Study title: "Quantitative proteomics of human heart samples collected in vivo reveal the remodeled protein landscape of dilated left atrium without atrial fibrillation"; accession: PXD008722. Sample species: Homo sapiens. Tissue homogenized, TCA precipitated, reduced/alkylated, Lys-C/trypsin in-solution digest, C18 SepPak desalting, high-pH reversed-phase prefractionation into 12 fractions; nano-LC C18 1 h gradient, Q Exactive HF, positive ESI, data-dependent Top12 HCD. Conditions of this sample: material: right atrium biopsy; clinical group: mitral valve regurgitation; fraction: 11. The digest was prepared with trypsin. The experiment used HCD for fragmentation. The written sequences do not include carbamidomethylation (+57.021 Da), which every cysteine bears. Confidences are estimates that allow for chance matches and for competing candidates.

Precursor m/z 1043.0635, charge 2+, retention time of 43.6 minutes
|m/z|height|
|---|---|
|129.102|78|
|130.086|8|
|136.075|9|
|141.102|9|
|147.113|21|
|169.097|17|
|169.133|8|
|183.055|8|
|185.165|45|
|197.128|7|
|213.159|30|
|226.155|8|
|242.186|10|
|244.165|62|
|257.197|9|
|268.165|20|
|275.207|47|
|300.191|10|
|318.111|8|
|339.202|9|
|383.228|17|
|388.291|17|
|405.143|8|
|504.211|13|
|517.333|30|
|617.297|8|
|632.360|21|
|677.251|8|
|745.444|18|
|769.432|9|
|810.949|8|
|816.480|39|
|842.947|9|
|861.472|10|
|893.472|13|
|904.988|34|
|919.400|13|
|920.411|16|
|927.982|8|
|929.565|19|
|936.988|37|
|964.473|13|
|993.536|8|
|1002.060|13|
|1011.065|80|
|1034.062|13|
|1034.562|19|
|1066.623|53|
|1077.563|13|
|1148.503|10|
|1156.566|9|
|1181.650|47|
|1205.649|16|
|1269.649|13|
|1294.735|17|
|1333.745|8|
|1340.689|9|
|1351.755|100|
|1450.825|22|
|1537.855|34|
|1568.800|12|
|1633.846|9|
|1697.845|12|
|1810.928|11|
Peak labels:
147.113 → y1
275.207 → y2
388.291 → y3
517.333 → y4
632.360 → y5
745.444 → y6
816.480 → y7
929.565 → y8
1066.623 → y9
1181.650 → y10
1294.735 → y11
1351.755 → y12
1450.825 → y13
1537.855 → y14
769.432 → y14²⁺
842.947 → y15²⁺
893.472 → y16²⁺
936.988 → y17²⁺
993.536 → y18²⁺
213.159 → b2
300.191 → b3
1156.566 → b11
1269.649 → b12
1340.689 → b13
1568.800 → b15
1697.845 → b16
1810.928 → b17
129.102 → y1-H2O
130.086 → y1-NH3
257.197 → y2-H2O
1333.745 → y12-H2O
810.949 → y15-CH4SO²⁺
861.472 → y16-CH4SO²⁺
904.988 → y17-CH4SO²⁺
927.982 → y17-H2O²⁺
383.228 → b4-H2O
617.297 → b6-H2O
1205.649 → b12-CH4SO
1633.846 → b16-CH4SO
185.165 → a2
1011.065 → precursor-CH4SO²⁺
1034.062 → precursor-H2O²⁺
242.186 → int. IK
1034.562 → precursor-H2O²⁺ isotope
Suggested sequence: VISTM[+15.9949]SVGIDHLALDEIKK (confidence 0.99)
Chemical formula: C91H157N23O30S
Theoretical neutral mass: 2084.1187 Da
Precursor mass error: -3.0 ppm
Bond coverage: 18 of 18
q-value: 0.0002
Protein's organism: Homo sapiens
Observed mass: 2084.112 Da
Stretches of unproven order: none